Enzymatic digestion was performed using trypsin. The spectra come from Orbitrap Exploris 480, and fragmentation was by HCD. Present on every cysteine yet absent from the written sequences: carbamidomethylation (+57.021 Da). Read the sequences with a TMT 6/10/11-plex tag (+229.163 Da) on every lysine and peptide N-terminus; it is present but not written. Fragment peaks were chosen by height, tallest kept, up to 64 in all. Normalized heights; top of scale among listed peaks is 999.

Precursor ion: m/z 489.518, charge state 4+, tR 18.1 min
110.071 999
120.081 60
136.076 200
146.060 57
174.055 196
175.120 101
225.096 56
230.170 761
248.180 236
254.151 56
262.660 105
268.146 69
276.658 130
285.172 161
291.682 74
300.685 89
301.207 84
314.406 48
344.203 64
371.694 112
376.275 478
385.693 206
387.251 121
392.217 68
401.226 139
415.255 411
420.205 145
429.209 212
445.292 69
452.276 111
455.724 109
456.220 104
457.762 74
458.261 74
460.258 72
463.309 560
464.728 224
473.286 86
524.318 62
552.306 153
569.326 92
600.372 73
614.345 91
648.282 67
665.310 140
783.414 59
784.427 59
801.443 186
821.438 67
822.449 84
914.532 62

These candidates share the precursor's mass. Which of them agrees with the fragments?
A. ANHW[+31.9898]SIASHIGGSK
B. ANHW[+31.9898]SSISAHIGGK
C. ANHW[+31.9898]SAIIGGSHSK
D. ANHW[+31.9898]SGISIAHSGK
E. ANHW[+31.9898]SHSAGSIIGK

C, i.e. ANHW[+31.9898]SAIIGGSHSK. In terms of matched b and y ions, the counts are 10 for A, 7 for B, 16 for C, 7 for D and 7 for E.

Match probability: 0.90
Marked peaks: 110.071 is imm. H | 225.096 is int. SH | 230.170 is intact tag | 268.146 is b3-NH3++ | 276.658 is b3++ | 291.682 is y3-H2O++ | 300.685 is y3++ | 301.207 is b1 | 344.203 is y4++ | 376.275 is y1 | 385.693 is b4++ | 387.251 is a2 | 392.217 is y6-H2O++ | 401.226 is y6++ | 415.255 is b2 | 420.205 is b5-H2O++ | 429.209 is b5++ | 445.292 is y2-H2O | 455.724 is b6-H2O++ | 456.220 is b6-NH3++ | 457.762 is y7++ | 458.261 is y7++ M+1 | 463.309 is y2 | 464.728 is b6++ | 524.318 is a3 | 552.306 is b3 | 600.372 is y3 | 784.427 is y6-NH3 | 801.443 is y6 | 914.532 is y7